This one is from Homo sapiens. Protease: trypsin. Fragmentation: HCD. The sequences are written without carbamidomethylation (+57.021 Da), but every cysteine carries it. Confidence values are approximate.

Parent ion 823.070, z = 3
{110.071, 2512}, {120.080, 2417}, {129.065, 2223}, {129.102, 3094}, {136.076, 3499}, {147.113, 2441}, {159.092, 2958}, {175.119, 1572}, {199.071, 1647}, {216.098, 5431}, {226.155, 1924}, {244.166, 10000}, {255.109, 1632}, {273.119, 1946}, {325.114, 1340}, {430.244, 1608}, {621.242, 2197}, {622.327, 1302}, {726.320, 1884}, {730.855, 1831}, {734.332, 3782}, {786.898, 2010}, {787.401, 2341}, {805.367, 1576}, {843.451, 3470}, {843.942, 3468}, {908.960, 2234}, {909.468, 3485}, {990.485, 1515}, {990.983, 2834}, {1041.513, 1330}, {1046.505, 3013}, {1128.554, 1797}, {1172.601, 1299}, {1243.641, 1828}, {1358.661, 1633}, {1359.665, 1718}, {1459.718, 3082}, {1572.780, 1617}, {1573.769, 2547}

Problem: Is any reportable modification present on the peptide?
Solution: Yes, specifically deamidation on N11.

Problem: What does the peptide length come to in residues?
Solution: Length: 21 residues.

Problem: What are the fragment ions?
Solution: 147.113 -> y1; 244.166 -> y2; 430.244 -> y3; 843.451 -> y6; 1172.601 -> y9; 1243.641 -> y10; 622.327 -> y10++; 1358.661 -> y11; 1459.718 -> y12; 1572.780 -> y13; 786.898 -> y13++; 908.960 -> y15++; 990.485 -> y16++; 216.098 -> b2; 273.119 -> b3; 129.102 -> y1-H2O; 226.155 -> y2-H2O; 199.071 -> b2-NH3; 255.109 -> b3-H2O; 136.076 -> Y immonium; 159.092 -> W immonium; 787.401 -> y13++ M+1; 909.468 -> y15++ M+1; 990.983 -> y16++ M+1; 1359.665 -> y11 M+1

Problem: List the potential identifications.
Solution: TNGNTYMLLTN(+0.98)ATLDREQWPK
Probability: 99%

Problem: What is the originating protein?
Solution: Protocadherin-12 (PCDH12, Q9NPG4), residues 405 to 425.